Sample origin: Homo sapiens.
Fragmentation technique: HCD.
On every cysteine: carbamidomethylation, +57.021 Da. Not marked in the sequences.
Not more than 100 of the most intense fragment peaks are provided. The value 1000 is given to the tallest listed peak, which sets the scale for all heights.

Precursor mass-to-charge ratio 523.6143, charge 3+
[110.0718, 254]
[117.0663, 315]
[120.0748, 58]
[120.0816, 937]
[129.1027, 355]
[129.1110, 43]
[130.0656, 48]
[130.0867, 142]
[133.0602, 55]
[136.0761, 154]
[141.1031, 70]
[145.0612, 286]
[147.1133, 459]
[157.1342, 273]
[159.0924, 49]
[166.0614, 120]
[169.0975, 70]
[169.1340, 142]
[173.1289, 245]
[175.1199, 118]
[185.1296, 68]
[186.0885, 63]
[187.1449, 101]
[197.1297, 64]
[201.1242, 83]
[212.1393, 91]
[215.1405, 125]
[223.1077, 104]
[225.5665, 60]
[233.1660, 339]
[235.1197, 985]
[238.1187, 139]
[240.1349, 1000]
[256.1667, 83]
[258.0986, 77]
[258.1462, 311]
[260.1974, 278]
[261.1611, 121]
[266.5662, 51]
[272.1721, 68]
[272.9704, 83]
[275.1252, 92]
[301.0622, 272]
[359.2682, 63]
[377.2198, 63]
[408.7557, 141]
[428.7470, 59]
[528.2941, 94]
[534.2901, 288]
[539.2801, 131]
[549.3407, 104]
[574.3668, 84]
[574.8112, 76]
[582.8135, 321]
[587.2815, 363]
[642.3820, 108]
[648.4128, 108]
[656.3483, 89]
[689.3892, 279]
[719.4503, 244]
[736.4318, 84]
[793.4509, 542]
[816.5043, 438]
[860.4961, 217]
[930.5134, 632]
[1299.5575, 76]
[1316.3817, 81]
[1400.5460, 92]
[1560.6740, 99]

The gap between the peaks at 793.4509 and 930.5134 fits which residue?
The residue mass of histidine (H) is 137.0589, which matches the gap of 137.0625.

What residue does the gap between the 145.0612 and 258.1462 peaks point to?
Spacing 113.0850 -> leucine or isoleucine (L/I), residue mass 113.0841.

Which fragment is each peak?
110.0718: H immonium | 117.0663: a2 | 120.0816: F immonium | 129.1027: y1-H2O | 130.0867: y1-NH3 | 145.0612: b2 | 147.1133: y1 | 173.1289: internal SL-CO | 201.1242: internal SL | 233.1660: internal LF-CO | 235.1197: internal PH | 240.1349: b3-H2O | 258.1462: b3 | 260.1974: y2 | 261.1611: internal LF | 275.1252: internal HH | 359.2682: y3 | 534.2901: y9^2 | 582.8135: y10^2 | 656.3483: y11^2 | 736.4318: y6 | 793.4509: y7 | 930.5134: y8

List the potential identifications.
GSLFPHHGTFEVIK
Estimated confidence: 0.99
Not ruled out: n/a